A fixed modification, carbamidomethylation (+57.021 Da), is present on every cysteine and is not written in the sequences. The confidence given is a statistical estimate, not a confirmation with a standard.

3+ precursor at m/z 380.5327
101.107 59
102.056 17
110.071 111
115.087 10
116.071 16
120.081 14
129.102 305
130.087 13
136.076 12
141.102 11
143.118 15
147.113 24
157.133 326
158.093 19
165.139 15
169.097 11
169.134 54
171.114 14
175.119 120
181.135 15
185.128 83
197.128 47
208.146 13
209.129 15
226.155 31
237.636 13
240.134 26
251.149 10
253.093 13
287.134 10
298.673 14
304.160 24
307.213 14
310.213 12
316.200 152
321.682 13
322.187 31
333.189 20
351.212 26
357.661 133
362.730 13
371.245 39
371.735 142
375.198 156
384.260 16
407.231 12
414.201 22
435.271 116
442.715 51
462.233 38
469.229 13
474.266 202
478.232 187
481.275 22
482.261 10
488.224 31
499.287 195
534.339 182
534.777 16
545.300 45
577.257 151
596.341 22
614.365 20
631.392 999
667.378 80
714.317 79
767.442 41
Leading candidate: ALAGLHDETGR, probability 99%
PTMs: none
Monoisotopic mass: 1138.5731 Da
Explained intensity: 29%
Bonds covered: 9 of 10
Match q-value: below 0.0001
Measured neutral mass: 1138.576 Da
Order taken from the database: T9-G10
Peaks accounted for: 175.119 [y1] | 333.189 [y3] | 462.233 [y4] | 577.257 [y5] | 714.317 [y6] | 357.661 [y6²⁺] | 414.201 [y7²⁺] | 442.715 [y8²⁺] | 478.232 [y9²⁺] | 534.777 [y10²⁺] | 185.128 [b2] | 158.093 [y1-NH3] | 469.229 [y9-H2O²⁺] | 157.133 [a2] | 102.056 [immonium E] | 110.071 [immonium H]
Further peaks fit a co-eluting peptide: KALADPAVAER, 3+, precursor 380.88. Ions: 304.160 [y2] | 375.198 [y3] | 384.260 [b4] | 474.266 [y4] | 499.287 [b5] | 545.300 [y5] | 596.341 [b6] | 667.378 [b7]

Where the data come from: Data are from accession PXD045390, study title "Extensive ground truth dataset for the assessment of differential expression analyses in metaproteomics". FASP (pure cultures, matrix 1) or S-Trap (matrices 2, 3) lysis and tryptic digestion, C18 desalting; peptides mixed at defined ratios; 1 µg on 75 cm C18 nanoLC, 140 min gradient, Orbitrap Exploris 480 DDA top15. The peptides result from digestion with trypsin. Data were collected with HCD fragmentation on Orbitrap Exploris 480.